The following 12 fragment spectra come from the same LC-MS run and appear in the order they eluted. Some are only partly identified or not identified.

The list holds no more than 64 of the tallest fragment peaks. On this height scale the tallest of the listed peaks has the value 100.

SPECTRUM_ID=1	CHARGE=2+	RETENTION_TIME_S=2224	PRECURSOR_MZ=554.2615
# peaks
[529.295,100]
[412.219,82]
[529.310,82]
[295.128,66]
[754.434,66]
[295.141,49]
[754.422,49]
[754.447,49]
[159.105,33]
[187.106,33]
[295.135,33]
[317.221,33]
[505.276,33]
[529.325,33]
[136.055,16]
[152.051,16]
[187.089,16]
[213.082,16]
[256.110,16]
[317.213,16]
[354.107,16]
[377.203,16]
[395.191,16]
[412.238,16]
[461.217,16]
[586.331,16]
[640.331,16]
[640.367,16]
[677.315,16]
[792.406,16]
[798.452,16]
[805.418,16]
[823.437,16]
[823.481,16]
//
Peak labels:
mz,ion
529.295,y5
412.219,y8-H3PO4^2
754.422,y7
187.106,b2
317.221,y3
505.276,precursor-H3PO4^2
354.107,b3
640.331,y6-NH3
823.437,y8-H3PO4
Peptide matches: {"SVS[Phospho]PQPDVAK": 0.90}

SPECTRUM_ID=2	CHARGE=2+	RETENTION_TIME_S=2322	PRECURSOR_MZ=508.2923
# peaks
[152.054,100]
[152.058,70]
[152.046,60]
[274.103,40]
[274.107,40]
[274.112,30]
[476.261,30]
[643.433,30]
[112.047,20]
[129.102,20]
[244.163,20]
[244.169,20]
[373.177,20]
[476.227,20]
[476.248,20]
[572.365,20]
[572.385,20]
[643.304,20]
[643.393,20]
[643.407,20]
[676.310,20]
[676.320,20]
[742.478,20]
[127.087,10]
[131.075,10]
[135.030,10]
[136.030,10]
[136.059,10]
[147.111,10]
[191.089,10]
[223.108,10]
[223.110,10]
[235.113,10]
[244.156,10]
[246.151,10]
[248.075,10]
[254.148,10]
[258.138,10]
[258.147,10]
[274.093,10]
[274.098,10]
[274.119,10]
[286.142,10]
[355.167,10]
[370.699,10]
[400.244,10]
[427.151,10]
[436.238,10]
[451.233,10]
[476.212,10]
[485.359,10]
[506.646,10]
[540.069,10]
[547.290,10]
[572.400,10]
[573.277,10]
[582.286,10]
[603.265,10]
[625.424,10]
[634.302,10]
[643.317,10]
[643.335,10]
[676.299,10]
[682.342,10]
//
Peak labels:
mz,ion
274.103,b3
129.102,y1-H2O
244.163,y2
373.177,b4
572.385,y5
643.407,y6
742.478,y7
147.111,y1
355.167,b4-H2O
Peptide matches: {"TGDVASLKPK": 0.90}

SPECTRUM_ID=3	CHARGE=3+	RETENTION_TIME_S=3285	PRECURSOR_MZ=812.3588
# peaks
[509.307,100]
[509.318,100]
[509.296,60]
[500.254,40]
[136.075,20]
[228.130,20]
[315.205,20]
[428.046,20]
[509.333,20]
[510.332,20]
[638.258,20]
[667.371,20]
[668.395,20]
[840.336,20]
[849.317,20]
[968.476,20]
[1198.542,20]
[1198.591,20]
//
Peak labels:
mz,ion
509.307,y5
500.254,b5
315.205,y3
667.371,y7
968.476,y10
1198.542,y12
Peptide matches: {"GKADQGDDLS[Phospho]GLDDGEDASPPAPK": 0.90}

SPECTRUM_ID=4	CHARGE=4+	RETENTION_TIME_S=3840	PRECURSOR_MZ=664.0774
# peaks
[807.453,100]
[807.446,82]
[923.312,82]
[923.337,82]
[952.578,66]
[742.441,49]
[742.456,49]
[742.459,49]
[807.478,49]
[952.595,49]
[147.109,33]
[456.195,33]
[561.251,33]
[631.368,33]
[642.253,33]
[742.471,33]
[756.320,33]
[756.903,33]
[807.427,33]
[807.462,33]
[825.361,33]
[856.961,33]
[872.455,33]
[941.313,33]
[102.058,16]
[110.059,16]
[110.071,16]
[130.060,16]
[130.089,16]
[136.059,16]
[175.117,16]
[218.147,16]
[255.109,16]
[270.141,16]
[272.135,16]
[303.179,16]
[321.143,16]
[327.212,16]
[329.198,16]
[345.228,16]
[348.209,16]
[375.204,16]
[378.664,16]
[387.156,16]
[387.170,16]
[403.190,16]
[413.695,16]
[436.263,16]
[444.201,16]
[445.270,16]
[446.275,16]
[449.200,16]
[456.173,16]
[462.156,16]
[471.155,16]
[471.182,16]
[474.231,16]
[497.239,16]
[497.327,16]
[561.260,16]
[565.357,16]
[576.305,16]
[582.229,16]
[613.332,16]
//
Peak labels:
mz,ion
807.446,y17^2
923.312,b7-H2O
952.578,y10
742.441,y8
147.109,y1
642.253,b5-H3PO4
756.320,b6-H3PO4
756.903,y16^2
856.961,y18^2
941.313,b7
110.071,Imm-H
130.089,y1-NH3
218.147,y2
255.109,b2-NH3
272.135,b2
378.664,b6-H3PO4^2
387.156,b3
445.270,y5
456.173,b4-H3PO4
462.156,b7-H2O^2
471.155,b7^2
Peptide matches: {"RDDS[Phospho]WNSVTSAGAHHPLPSLGVAAK": 0.85}

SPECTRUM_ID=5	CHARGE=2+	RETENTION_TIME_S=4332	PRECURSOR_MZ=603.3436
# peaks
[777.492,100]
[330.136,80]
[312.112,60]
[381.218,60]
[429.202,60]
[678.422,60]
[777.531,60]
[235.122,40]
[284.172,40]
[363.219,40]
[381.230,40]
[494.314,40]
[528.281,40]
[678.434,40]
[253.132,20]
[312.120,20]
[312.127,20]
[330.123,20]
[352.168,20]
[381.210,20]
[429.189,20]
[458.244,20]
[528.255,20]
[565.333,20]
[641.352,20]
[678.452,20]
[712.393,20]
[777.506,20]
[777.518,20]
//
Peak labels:
mz,ion
777.492,y7
330.136,b3
429.202,b4
235.122,internal PH
284.172,y2
363.219,y3-H2O
381.230,y3
494.314,y4
528.281,b5
678.434,y6
312.120,b3-H2O
641.352,b6
712.393,b7
Peptide matches: {"[Acetyl]-ASEVVLALPHK": 0.99}

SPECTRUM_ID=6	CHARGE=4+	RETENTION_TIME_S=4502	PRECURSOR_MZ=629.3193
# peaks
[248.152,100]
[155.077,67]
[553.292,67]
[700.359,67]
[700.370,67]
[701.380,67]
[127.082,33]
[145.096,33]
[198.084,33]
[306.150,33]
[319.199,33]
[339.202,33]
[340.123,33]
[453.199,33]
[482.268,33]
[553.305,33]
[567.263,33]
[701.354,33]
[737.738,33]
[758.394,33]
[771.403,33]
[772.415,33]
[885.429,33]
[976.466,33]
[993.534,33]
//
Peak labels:
mz,ion
553.292,y5
700.370,y6
319.199,y3
339.202,internal PLQ
482.268,y4
758.394,b15^2
771.403,y7
885.429,y8
Peptide matches: {"GPLQNLSDHLANPGTNNAFAYATK": 0.90}

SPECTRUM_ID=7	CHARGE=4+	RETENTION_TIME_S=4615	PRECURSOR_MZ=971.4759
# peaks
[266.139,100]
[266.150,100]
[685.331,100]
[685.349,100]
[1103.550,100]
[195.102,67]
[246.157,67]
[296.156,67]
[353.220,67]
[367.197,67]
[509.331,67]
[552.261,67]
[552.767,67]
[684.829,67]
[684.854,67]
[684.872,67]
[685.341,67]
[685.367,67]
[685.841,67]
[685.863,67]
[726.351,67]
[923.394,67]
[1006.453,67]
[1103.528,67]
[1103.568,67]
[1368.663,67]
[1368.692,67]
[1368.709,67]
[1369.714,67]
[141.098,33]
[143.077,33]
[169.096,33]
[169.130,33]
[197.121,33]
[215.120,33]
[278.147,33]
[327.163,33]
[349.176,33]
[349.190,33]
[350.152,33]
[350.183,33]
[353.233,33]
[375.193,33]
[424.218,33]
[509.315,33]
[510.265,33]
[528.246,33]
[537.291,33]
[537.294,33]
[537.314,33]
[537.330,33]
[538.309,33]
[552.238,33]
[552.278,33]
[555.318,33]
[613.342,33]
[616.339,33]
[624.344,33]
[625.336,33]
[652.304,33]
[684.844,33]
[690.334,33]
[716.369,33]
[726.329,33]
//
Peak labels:
mz,ion
246.157,y2
552.261,y9^2
552.767,y9^2 isotope
726.351,b8-H3PO4
923.394,b9
1103.528,y9
1368.663,y12
353.233,b3-H2O
375.193,y3
652.304,y5
684.844,y12^2
Peptide matches: {"RITGGGS[Phospho]DVGSPASGGASPPTAGLPVSTPPAPPAWYNEAR": 0.35, "RIT[Phospho]GGGSDVGSPASGGASPPTAGLPVSTPPAPPAWYNEAR": 0.20}
Too few site-determining ions to place the modification firmly.

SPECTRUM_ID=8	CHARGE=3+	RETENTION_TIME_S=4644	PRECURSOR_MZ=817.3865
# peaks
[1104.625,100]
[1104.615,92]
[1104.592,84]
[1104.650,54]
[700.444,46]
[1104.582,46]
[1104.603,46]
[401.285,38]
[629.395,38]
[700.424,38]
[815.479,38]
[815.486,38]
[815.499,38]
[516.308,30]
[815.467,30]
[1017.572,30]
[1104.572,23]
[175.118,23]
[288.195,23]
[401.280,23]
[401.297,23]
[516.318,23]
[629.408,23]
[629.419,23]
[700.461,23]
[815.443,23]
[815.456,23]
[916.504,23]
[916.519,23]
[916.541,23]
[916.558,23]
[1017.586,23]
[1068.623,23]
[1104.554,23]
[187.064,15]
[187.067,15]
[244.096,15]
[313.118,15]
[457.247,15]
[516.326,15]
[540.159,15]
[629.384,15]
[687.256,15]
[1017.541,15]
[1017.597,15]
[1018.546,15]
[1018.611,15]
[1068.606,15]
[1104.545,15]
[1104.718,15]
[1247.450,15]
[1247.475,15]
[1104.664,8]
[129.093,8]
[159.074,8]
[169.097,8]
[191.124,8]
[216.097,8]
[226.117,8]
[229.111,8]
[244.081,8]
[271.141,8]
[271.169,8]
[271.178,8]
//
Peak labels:
mz,ion
1104.592,y10
700.444,y6
401.285,y3
629.395,y5
815.467,y7
1017.572,y9
175.118,y1
516.318,y4
916.504,y8
244.096,internal GEG
313.118,b3-H2O
1247.450,b13
271.141,internal GGGV
271.178,y2-NH3
Peptide matches: {"ESNEDEGEGEGGGVSTTDALDLLR": 0.90}

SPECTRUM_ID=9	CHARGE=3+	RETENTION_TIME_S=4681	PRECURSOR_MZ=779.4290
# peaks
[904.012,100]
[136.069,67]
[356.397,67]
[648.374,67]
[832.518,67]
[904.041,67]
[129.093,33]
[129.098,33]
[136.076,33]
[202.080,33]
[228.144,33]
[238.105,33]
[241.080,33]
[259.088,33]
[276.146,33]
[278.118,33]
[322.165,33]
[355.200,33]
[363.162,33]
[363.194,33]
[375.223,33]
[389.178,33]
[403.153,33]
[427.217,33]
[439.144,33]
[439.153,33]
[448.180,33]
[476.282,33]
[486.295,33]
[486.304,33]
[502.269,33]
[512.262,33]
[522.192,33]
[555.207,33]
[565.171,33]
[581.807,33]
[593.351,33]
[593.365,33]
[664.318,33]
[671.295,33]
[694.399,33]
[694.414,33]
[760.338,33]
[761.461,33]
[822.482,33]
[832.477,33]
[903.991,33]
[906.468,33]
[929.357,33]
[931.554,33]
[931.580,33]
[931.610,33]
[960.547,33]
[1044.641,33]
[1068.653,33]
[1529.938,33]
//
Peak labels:
mz,ion
904.012,y18^2
648.374,y6
136.076,Imm-Y
202.080,b2
363.194,y3
476.282,y4
761.461,y7
822.482,y17^2
832.477,y8
931.554,y9
960.547,y19^2
1044.641,y10
Peptide matches: {"SNNTIYNASAAGKIVAITALSEK": 0.90}

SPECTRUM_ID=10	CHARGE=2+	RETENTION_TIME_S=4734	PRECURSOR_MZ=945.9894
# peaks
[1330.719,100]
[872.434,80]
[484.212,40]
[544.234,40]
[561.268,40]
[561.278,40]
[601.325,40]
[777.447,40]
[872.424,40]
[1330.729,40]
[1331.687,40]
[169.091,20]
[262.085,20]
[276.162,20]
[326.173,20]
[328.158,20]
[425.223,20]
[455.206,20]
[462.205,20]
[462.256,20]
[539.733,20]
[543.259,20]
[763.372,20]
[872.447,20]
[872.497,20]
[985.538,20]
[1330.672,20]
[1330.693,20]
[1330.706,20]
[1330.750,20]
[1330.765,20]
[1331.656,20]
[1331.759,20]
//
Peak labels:
mz,ion
872.434,y8
544.234,b5-NH3
561.268,b5
601.325,y5
326.173,internal PDL
462.205,b4
543.259,b5-H2O
985.538,y9
1330.693,y12
Peptide matches: {"SLM[Oxidation]NVPFTIPSSPDLEK": 0.90}

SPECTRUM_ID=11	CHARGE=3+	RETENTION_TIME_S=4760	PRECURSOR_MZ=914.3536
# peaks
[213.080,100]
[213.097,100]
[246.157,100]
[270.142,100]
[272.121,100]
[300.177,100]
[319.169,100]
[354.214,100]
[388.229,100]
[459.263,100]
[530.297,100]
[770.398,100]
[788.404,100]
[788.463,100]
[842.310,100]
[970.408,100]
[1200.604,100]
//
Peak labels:
mz,ion
246.157,y2
272.121,internal EAA
388.229,y4
459.263,y5
530.297,y6
788.404,y8
842.310,b9-H3PO4
Peptide matches: {"GGWS[Phospho]DGEGNGAPDYDS[Phospho]DIEEAAAAAR": 0.30, "GGWSDGEGNGAPDY[Phospho]DS[Phospho]DIEEAAAAAR": 0.15, "GGWS[Phospho]DGEGNGAPDY[Phospho]DSDIEEAAAAAR": 0.10}
Too few site-determining ions to place the modification firmly.

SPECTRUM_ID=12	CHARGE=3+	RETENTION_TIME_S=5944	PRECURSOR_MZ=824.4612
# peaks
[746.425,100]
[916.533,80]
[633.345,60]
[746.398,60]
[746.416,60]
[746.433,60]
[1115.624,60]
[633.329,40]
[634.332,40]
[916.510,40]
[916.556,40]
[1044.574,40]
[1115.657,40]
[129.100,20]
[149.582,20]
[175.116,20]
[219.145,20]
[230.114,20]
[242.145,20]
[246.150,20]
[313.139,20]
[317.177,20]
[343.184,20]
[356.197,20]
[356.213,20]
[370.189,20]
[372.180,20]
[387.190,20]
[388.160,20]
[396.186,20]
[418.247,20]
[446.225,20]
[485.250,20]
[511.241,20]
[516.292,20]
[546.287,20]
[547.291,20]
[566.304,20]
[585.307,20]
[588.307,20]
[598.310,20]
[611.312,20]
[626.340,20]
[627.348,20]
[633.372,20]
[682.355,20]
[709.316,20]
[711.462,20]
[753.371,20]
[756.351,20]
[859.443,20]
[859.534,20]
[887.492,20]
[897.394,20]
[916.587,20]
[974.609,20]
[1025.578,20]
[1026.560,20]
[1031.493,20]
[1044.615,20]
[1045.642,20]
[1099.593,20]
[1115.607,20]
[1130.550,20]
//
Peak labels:
mz,ion
746.416,y7
1115.624,y11
633.329,y6
916.510,y9
1044.574,y10
175.116,y1
242.145,b3
418.247,y4
588.307,b7
1026.560,y10-H2O
1115.607,y23^2
1130.550,b13
Peptide matches: {"AAVTSGTLSGLGDLLAQGLLSQTAAR": 0.90}

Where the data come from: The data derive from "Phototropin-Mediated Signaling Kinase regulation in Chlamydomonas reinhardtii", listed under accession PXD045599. The biological source of the sample is Chlamydomonas reinhardtii. The peptides result from digestion with trypsin. The peptides were measured on TripleTOF 5600.